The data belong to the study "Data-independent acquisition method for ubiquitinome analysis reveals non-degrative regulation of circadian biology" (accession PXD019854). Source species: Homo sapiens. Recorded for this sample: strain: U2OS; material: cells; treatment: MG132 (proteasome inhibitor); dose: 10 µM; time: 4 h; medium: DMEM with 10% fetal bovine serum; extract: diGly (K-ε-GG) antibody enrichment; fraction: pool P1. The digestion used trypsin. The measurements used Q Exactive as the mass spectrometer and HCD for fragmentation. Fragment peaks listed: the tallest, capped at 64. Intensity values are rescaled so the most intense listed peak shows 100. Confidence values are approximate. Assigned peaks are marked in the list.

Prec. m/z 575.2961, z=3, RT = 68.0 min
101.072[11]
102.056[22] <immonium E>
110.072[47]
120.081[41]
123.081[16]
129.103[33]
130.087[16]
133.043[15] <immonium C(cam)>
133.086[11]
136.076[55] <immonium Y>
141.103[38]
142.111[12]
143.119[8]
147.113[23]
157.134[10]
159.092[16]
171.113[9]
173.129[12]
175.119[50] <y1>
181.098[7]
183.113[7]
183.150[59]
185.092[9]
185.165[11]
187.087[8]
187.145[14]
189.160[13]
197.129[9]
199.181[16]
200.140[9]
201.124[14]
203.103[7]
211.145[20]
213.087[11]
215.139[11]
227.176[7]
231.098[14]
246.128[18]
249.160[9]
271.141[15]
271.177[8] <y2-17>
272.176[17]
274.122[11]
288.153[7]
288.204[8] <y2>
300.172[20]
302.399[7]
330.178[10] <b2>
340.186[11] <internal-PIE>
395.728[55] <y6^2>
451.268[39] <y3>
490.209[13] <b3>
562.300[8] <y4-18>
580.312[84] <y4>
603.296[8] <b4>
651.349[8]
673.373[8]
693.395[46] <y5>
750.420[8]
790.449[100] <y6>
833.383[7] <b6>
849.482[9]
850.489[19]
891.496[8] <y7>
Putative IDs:
* SK(gg)C(cam)LTETPIEYLR (confidence 99%)
Formula: C74H122N20O25S
Mass error: +3.1 ppm
Bonds covered: 10 of 12
Source protein: Hyaluronan synthase 2 (HAS2, Q92819)
Location: 334-346
Organism: Homo sapiens
Observed mass: 1722.866 Da